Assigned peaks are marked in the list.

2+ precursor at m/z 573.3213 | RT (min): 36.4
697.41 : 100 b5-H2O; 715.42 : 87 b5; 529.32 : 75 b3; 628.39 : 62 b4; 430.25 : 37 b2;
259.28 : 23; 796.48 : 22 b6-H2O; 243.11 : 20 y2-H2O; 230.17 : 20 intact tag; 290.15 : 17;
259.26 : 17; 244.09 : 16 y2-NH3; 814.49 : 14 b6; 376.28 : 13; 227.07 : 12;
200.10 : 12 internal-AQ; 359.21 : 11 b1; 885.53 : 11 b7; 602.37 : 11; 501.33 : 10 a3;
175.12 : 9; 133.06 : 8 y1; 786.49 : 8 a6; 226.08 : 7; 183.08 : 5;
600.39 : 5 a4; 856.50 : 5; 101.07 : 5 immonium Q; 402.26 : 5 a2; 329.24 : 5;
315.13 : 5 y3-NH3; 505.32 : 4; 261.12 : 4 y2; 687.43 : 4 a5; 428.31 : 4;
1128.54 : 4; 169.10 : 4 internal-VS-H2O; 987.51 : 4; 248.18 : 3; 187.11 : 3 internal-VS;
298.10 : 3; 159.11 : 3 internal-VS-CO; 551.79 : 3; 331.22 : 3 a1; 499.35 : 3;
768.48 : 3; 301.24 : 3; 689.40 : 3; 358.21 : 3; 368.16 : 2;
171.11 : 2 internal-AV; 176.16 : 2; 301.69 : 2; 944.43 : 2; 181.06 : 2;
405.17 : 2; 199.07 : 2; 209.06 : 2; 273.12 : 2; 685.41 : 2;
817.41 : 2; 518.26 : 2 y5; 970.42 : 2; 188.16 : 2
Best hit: [+229.1629]-EAVVSVAQN (0.99)
Modified residues: a TMT 6/10/11-plex tag on the N-terminus; Elemental formula: C46[13C]4H85N12[15N]O17; Calculated mass: 1144.6291 Da; Error: -0.9 ppm; Intensity explained: 75%; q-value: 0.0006; Source protein: Ketol-acid reductoisomerase (NADP(+)) (ilvC, P37253); Residues: 334-342; Protein's organism: Bacillus subtilis; Measured neutral mass: 1144.628 Da; Residues whose order the peaks leave open: none

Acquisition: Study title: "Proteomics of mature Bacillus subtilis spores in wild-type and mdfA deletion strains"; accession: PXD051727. Sample: Bacillus subtilis PY79. Recorded for this sample: strain: PY79; material: mature spores; extract: high pH reversed-phase peptide fraction; fraction: 1. Digested with trypsin. Instrument = Orbitrap Fusion.